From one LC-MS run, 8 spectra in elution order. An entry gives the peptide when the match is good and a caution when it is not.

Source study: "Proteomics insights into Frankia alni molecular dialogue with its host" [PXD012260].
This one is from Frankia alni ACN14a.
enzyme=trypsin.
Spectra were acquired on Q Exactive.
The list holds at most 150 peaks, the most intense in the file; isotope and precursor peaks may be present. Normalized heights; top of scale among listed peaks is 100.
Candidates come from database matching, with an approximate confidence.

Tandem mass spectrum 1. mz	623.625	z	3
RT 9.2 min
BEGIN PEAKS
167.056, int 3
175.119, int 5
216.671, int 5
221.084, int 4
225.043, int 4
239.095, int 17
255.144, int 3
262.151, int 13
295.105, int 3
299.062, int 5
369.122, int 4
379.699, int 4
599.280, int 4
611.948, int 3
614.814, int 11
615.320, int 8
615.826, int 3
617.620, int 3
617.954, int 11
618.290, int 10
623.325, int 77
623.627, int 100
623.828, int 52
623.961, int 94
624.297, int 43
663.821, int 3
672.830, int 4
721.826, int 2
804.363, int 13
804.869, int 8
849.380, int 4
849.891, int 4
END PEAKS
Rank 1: GPGAQDAENRDRNPESR - 60%
Fragment ions:
623.627	p 3+
623.961	p 3+ 13C
624.297	p 3+ 13C2
262.151	y2
804.363	b15 2+
617.954	p-NH3 3+
618.290	p-NH3 3+ 13C
804.869	b15 2+ 13C
175.119	y1
379.699	y6 2+
849.380	y15-NH3 2+
617.620	p-H2O 3+
663.821	y11-NH3 2+

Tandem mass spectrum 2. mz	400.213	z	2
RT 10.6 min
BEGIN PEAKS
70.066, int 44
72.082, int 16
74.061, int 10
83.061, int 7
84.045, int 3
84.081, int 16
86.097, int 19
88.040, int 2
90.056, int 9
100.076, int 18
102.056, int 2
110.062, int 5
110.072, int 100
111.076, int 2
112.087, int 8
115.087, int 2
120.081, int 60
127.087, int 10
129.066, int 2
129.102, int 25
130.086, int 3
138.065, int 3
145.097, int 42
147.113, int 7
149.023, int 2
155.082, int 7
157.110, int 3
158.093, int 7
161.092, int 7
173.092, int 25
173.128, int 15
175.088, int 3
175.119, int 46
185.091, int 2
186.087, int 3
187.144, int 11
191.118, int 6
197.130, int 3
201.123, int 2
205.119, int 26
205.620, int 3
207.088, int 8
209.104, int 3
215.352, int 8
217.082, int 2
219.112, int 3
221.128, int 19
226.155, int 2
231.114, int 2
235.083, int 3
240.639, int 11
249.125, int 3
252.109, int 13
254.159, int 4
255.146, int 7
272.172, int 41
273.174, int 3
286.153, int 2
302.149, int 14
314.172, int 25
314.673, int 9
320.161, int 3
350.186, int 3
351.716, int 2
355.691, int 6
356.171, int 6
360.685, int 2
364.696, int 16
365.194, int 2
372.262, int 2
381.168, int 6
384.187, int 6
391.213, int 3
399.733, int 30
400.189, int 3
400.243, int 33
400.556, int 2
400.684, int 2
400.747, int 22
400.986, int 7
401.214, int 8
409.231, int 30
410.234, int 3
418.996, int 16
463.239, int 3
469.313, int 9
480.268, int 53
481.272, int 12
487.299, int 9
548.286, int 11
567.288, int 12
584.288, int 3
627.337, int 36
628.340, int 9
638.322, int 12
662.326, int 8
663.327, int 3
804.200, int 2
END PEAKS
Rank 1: ATFAHPR - 99%
Organism: Frankia alni
Fragment ions:
110.072	imm. H
120.081	imm. F
480.268	y4
175.119	y1
70.066	imm. P
145.097	a2
272.172	y2
627.337	y5
409.231	y3
173.092	b2
314.172	y5 2+
221.128	int. TF-CO
364.696	y6 2+
302.149	b3-H2O
481.272	y4 13C
240.639	y4 2+
74.061	imm. T
314.673	y5 2+ 13C
628.340	y5 13C
112.087	imm. R-NH3
158.093	y1-NH3
255.146	y2-NH3
155.082	b2-H2O
356.171	int. FAH
191.118	int. FA-CO
355.691	y6-H2O 2+
254.159	y2-H2O
209.104	int. AH
410.234	y3 13C
157.110	y1-H2O
219.112	int. FA
391.213	p-H2O 2+
249.125	int. TF
273.174	y2 13C
463.239	y4-NH3
320.161	b3
231.114	int. TF-H2O
365.194	y6 2+ 13C
111.076	imm. H 13C

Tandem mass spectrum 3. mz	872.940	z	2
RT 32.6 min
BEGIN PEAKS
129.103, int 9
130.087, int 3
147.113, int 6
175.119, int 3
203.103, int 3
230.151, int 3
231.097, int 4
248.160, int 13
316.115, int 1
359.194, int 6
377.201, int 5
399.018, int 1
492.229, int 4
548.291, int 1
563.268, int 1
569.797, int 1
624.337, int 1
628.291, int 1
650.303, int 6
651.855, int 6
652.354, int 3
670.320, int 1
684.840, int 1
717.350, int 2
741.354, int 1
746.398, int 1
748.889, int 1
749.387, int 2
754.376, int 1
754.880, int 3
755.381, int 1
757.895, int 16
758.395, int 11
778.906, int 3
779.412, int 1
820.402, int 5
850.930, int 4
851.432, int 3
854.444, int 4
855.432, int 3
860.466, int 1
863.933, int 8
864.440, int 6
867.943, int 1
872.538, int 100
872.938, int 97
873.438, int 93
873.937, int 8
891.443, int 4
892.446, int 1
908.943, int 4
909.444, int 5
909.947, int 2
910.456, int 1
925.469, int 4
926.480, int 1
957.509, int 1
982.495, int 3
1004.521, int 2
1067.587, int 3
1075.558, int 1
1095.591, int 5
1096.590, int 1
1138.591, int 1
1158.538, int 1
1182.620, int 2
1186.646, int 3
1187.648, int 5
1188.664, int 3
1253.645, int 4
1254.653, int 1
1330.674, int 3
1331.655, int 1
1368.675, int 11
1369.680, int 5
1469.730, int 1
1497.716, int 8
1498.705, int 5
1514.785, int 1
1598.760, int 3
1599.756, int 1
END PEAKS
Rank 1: TEPDRAALAGLSADETK - 99%
Organism: Frankia alni
Fragment ions:
872.938	p 2+
873.438	p 2+ 13C
757.895	y15 2+
248.160	y2
758.395	y15 2+ 13C
1368.675	b14
129.103	y1-H2O
873.937	p 2+ 13C2
1497.716	b15
863.933	p-H2O 2+
651.855	y13 2+
864.440	p-H2O 2+ 13C
147.113	y1
650.303	y6
359.194	y3-H2O
1095.591	b11
1369.680	b14 13C
377.201	y3
820.402	y8
231.097	b2
925.469	b9
492.229	y4
854.444	b8
1253.645	b13
891.443	y9
130.087	y1-NH3
982.495	b10
230.151	y2-H2O
203.103	a2
1067.587	a11
1598.760	b16
652.354	y13 2+ 13C
1182.620	b12
749.387	y15-NH3 2+
1004.521	y10
1096.590	b11 13C
1599.756	b16 13C
1075.558	y11
563.268	y5
1514.785	y15
1469.730	a15
926.480	b9 13C
684.840	b14 2+
1254.653	b13 13C
892.446	y9 13C
741.354	b7
316.115	int. ADE
670.320	b6
748.889	y15-H2O 2+
548.291	b11 2+

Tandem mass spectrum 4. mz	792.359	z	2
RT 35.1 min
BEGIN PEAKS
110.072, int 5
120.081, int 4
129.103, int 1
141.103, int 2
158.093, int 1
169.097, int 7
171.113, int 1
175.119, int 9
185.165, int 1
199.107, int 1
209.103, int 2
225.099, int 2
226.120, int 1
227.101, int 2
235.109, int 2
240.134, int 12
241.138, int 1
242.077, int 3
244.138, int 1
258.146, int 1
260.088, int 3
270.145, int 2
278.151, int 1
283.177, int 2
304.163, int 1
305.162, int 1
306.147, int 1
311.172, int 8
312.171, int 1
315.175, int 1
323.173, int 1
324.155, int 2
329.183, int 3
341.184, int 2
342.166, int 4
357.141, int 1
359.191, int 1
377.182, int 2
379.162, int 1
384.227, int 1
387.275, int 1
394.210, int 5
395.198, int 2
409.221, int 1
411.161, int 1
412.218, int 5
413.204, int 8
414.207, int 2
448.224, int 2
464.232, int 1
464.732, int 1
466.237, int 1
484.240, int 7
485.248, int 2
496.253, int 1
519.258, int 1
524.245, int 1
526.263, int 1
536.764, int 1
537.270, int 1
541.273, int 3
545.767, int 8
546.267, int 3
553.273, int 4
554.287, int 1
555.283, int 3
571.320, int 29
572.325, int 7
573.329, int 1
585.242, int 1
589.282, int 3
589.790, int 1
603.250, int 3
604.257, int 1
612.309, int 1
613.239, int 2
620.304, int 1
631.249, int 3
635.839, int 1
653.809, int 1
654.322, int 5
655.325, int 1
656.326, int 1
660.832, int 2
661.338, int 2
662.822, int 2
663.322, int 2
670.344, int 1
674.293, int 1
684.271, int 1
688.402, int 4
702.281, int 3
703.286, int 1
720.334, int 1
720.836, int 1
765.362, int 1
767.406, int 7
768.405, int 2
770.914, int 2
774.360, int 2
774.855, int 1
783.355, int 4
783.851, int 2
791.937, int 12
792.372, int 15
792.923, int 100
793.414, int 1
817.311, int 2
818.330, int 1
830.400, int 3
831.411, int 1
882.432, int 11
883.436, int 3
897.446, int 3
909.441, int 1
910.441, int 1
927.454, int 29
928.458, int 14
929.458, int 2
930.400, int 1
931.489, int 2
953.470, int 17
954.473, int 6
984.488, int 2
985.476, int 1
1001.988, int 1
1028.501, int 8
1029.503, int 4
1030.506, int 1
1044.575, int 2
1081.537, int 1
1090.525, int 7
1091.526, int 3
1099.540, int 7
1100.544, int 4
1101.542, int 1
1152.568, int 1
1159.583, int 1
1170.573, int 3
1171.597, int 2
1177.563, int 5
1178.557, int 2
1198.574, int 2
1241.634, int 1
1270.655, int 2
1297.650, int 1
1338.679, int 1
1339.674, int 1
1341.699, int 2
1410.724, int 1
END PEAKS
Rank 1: GSDFSHADLTGSSFR - 99%
Organism: Frankia alni
Fragment ions:
953.470	y9
882.432	y8
175.119	y1
545.767	y10 2+
767.406	y7
1090.525	y10
954.473	y9 13C
110.072	imm. H
654.322	y6
1177.563	y11
553.273	y5
120.081	imm. F
783.355	p-H2O 2+
589.282	y11 2+
603.250	a6
546.267	y10 2+ 13C
242.077	b3-H2O
631.249	b6
883.436	y8 13C
1091.526	y10 13C
260.088	b3
702.281	b7
783.851	p-H2O 2+ 13C
613.239	b6-H2O
1178.557	y11 13C
817.311	b8
662.822	y12 2+
768.405	y7 13C
663.322	y12 2+ 13C
674.293	a7
720.334	y13 2+
379.162	int. GSSF
409.221	y3
158.093	y1-NH3
536.764	y10-H2O 2+
930.400	b9
411.161	int. SHAD
655.325	y6 13C
359.191	int. LTGS
653.809	y12-H2O 2+
305.162	y2-NH3
604.257	a6 13C
684.271	b7-H2O
496.253	y4
720.836	y13 2+ 13C
703.286	b7 13C
Likely also present: SRAPELGADTAEVLR, charge 2, m/z 792.92; its peaks: y3 387.275, b5 541.273, y6 688.402, b9 897.446, y9 931.489, y10 1044.575, b12 1198.574, y13 1341.699, b14 1410.724

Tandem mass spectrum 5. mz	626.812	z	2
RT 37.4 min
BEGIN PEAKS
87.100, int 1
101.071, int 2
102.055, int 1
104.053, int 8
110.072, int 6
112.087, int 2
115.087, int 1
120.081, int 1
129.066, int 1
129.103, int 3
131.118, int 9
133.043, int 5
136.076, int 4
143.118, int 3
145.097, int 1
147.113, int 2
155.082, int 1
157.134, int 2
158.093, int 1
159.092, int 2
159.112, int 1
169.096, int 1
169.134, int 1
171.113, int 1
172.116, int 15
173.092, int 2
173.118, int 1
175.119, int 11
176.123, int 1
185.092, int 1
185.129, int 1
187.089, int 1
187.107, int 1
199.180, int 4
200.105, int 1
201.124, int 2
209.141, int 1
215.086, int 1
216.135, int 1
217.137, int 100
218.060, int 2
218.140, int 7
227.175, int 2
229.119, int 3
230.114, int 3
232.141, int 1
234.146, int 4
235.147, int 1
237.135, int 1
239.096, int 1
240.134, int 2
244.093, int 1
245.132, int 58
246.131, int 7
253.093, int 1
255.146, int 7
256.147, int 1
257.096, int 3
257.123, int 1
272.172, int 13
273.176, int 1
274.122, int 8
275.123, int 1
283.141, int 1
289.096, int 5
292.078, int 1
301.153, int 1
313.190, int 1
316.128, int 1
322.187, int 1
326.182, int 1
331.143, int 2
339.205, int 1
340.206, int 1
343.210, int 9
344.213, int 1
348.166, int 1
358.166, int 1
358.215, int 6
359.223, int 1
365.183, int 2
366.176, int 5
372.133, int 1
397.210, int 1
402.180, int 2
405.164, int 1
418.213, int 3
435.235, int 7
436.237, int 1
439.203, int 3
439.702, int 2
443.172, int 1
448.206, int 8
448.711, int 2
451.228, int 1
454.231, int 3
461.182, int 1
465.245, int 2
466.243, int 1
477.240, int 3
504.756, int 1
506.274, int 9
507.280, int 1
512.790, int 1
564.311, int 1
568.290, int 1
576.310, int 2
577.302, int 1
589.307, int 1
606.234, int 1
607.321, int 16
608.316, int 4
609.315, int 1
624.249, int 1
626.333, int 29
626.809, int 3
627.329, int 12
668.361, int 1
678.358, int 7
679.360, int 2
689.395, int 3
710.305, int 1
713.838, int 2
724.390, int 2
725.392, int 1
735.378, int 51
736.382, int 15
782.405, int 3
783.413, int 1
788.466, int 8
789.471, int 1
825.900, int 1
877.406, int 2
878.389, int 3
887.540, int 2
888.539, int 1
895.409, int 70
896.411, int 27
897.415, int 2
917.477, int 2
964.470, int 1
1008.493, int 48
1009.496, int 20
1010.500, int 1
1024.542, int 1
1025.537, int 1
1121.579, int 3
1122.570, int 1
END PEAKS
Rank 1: MIIC[Carbamidomethyl]GATAYPR - 99%
Organism: Frankia alni
Fragment ions:
217.137	a2
895.409	y8
245.132	b2
735.378	y7
1008.493	y9
896.411	y8 13C
1009.496	y9 13C
607.321	y5
736.382	y7 13C
272.172	y2
175.119	y1
506.274	y4
274.122	int. IC[Carbamidomethyl]
448.206	y8 2+
104.053	imm. M
678.358	y6
255.146	y2-NH3
218.140	a2 13C
435.235	y3
358.215	b3
289.096	int. C[Carbamidomethyl]GA
133.043	imm. C(cam)
199.180	int. II-CO
136.076	imm. Y
626.809	p 2+
1121.579	y10
439.203	y8-H2O 2+
230.114	int. GAT
418.213	y3-NH3
878.389	y8-NH3
218.060	int. C[Carbamidomethyl]G
173.092	int. AT
331.143	int. IC[Carbamidomethyl]G
101.071	int. GA-CO
679.360	y6 13C
448.711	y8 2+ 13C
439.702	y8-H2O 2+ 13C
402.180	int. IC[Carbamidomethyl]GA
897.415	y8 13C2
877.406	y8-H2O
227.175	int. II
112.087	imm. R-NH3
340.206	b3-H2O
145.097	int. AT-CO
436.237	y3 13C
275.123	int. IC[Carbamidomethyl] 13C
1010.500	y9 13C2
176.123	y1 13C
589.307	y5-H2O
507.280	y4 13C
301.153	int. GATA
129.066	int. GA
155.082	int. AT-H2O
158.093	y1-NH3
273.176	y2 13C
256.147	y2-NH3 13C

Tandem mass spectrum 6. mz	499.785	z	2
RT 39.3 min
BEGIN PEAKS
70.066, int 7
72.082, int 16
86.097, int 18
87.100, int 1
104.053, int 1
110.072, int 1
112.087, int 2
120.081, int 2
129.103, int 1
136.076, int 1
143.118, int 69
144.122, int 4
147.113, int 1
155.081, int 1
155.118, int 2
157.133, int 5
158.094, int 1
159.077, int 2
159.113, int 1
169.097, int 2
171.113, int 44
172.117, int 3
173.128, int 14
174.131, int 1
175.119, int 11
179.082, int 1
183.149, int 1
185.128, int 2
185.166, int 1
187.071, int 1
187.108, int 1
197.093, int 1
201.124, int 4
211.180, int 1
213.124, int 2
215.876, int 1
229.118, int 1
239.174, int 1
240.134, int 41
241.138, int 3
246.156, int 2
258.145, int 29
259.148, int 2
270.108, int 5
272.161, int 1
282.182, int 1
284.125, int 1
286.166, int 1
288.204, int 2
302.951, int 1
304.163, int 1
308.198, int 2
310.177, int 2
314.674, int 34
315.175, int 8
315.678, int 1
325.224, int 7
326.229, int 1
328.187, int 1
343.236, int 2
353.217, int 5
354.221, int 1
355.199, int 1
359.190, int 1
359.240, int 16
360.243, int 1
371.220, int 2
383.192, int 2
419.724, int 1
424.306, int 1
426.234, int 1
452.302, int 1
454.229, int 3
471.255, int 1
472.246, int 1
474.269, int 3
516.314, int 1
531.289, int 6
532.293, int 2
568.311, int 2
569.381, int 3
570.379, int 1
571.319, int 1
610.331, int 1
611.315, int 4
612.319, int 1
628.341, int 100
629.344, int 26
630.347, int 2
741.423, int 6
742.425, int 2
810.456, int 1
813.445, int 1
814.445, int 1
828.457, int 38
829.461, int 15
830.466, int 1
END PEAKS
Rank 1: AVSLPGDLAR - 99%
Organism: Frankia alni
Fragment ions:
628.341	y6
143.118	a2
171.113	b2
240.134	b3-H2O
828.457	y8
314.674	y6 2+
258.145	b3
629.344	y6 13C
86.097	imm. L/I
359.240	y3
72.082	imm. V
829.461	y8 13C
173.128	int. SL-CO
175.119	y1
315.175	y6 2+ 13C
70.066	imm. P
531.289	y5
741.423	y7
353.217	b4-H2O
157.133	int. LA-CO
270.108	int. PGD
611.315	y6-NH3
201.124	int. SL
144.122	a2 13C
241.138	b3-H2O 13C
474.269	y4
454.229	int. PGDLA
172.117	b2 13C
185.128	int. LA
259.148	b3 13C
371.220	y7 2+
169.097	int. VS-H2O
246.156	y2
383.192	int. LPGD
532.293	y5 13C
630.347	y6 13C2
742.425	y7 13C
112.087	imm. R-NH3
355.199	int. SLPG
187.108	int. VS
360.243	y3 13C
830.466	y8 13C2
354.221	b4-H2O 13C
610.331	y6-H2O
155.081	int. PG
229.118	int. DL
612.319	y6-NH3 13C
174.131	int. SL-CO 13C
158.094	y1-NH3
159.113	int. VS-CO
315.678	y6 2+ 13C2
87.100	imm. L/I 13C

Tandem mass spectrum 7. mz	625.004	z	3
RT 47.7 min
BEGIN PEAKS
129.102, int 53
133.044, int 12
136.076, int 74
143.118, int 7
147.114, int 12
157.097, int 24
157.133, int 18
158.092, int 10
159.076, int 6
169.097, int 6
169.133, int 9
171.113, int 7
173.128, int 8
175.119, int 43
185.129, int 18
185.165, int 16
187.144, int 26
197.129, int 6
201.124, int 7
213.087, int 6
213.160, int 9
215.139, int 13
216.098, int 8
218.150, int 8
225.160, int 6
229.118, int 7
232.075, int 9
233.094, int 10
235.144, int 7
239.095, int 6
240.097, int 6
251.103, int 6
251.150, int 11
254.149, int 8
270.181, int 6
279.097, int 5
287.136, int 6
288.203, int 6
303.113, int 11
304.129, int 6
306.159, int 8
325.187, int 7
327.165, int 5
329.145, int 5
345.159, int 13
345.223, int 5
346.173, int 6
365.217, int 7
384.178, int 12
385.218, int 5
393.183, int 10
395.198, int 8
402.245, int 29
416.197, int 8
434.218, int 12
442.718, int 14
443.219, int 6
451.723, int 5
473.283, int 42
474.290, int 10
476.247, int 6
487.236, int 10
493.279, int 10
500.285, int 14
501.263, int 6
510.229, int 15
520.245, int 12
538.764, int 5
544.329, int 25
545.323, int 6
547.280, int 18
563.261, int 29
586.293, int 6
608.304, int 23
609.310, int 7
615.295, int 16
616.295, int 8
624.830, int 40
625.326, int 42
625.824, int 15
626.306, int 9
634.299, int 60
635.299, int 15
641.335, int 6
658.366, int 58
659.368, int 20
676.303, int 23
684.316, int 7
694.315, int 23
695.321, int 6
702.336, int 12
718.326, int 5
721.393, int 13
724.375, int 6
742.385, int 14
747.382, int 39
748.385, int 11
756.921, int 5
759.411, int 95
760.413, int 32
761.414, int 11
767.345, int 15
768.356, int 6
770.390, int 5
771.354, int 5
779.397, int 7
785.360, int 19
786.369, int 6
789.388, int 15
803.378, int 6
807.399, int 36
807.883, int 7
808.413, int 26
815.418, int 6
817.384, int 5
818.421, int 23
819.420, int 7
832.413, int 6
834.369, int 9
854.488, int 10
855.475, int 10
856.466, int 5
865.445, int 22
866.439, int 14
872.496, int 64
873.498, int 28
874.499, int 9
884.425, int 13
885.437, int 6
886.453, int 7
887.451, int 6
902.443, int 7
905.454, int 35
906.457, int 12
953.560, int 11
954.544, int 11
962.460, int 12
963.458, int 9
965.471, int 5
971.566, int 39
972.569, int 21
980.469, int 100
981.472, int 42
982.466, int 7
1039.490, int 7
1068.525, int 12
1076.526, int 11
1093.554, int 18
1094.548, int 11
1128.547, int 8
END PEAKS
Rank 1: LAC[Carbamidomethyl]AAGASTVVLTNAAGGLR - 99%
Organism: Frankia alni
Fragment ions:
759.411	y8
872.496	y9
658.366	y7
175.119	y1
473.283	y5
971.566	y10
760.413	y8 13C
402.245	y4
873.498	y9 13C
544.329	y6
972.569	y10 13C
659.368	y7 13C
785.360	b9-H2O
185.129	b2
157.133	a2
615.295	b7
742.385	y8-NH3
345.159	b3
884.425	b10-H2O
702.336	b8
133.044	imm. C(cam)
953.560	y10-H2O
954.544	y10-NH3
761.414	y8 13C2
303.113	int. AC[Carbamidomethyl]A
474.290	y5 13C
158.092	y1-NH3
854.488	y9-H2O
487.236	b5
855.475	y9-NH3
874.499	y9 13C2
416.197	b4
216.098	int. GAS
616.295	b7 13C
684.316	b8-H2O
902.443	b10
786.369	b9-H2O 13C
641.335	y7-NH3
803.378	b9
288.203	y2
287.136	int. TNA
385.218	y4-NH3
345.223	y3
Likely also present: LHSGDPSLYSALAEQMR, charge 3, m/z 625.64; its peaks: b2 251.150, y2 306.159, y3 434.218, b5 510.229, y4 563.261, y5 634.299, b7 694.315, y6 747.382, b8 807.399, y7 818.421, y8 905.454

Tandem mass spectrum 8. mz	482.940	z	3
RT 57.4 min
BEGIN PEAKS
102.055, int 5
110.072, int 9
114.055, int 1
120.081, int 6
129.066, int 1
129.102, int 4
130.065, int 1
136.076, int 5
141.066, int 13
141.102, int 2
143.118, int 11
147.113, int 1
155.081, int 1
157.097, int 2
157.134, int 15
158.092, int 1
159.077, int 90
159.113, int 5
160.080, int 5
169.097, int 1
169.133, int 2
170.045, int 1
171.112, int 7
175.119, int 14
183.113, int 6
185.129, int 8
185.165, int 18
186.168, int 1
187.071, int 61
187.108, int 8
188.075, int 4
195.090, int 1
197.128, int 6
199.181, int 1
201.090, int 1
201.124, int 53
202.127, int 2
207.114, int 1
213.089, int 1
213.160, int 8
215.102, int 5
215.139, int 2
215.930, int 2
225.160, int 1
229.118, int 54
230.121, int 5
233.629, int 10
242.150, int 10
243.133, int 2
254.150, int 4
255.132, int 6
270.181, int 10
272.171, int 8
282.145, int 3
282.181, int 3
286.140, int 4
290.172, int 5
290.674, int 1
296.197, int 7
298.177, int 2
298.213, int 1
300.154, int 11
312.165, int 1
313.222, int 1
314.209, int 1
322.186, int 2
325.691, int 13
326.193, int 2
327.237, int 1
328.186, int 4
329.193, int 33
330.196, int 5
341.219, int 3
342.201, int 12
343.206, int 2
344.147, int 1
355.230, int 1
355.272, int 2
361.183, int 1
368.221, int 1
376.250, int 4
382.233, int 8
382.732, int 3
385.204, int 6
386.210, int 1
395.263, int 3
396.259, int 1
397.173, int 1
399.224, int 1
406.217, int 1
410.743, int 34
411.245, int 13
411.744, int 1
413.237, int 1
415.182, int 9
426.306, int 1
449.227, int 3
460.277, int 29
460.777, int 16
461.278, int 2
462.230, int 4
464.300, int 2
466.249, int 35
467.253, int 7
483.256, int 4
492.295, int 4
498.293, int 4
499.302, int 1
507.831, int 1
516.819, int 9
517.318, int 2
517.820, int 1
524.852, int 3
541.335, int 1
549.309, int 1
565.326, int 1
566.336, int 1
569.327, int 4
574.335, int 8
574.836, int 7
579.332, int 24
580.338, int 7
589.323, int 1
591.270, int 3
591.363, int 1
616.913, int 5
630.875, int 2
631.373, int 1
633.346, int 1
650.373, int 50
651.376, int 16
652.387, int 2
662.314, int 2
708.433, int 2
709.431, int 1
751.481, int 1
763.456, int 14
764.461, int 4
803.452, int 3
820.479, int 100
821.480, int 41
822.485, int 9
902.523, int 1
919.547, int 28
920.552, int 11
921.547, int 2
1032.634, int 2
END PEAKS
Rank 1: DALDLVGLALHGPR - 99%
Organism: Frankia alni
Fragment ions:
820.479	y8
159.077	a2
187.071	b2
229.118	int. LD
201.124	int. LD-CO
650.373	y6
821.480	y8 13C
466.249	y4
410.743	y8 2+
329.193	y3
460.277	y9 2+
919.547	y9
579.332	y5
185.165	int. LV-CO
651.376	y6 13C
460.777	y9 2+ 13C
157.134	int. AL-CO
175.119	y1
763.456	y7
411.245	y8 2+ 13C
325.691	y6 2+
342.201	int. LDL
920.552	y9 13C
300.154	b3
143.118	int. GL-CO
270.181	int. LVG
242.150	int. GLA
233.629	y4 2+
110.072	imm. H
516.819	y10 2+
415.182	b4
822.485	y8 13C2
382.233	y7 2+
574.335	y11 2+
213.160	int. LV
185.129	int. AL
272.171	y2
467.253	y4 13C
580.338	y5 13C
574.836	y11 2+ 13C
171.112	int. GL
330.196	y3 13C
230.121	int. LD 13C
160.080	a2 13C
290.172	y5 2+
129.102	int. VG-CO
188.075	b2 13C
764.461	y7 13C
328.186	int. DLV
449.227	y4-NH3
341.219	int. VGLA
382.732	y7 2+ 13C
282.145	b3-H2O
803.452	y8-NH3
202.127	int. LD-CO 13C
630.875	y12 2+
343.206	int. LDL 13C
517.318	y10 2+ 13C
461.278	y9 2+ 13C2
322.186	int. ALH
1032.634	y10
326.193	y6 2+ 13C
157.097	int. VG
290.674	y5 2+ 13C
565.326	y11-H2O 2+
902.523	y9-NH3
413.237	int. ALDL
155.081	int. GP
298.213	int. LAL
411.744	y8 2+ 13C2
397.173	b4-H2O
631.373	y12 2+ 13C
633.346	y6-NH3
186.168	int. LV-CO 13C
158.092	y1-NH3
517.820	y10 2+ 13C2
312.165	y3-NH3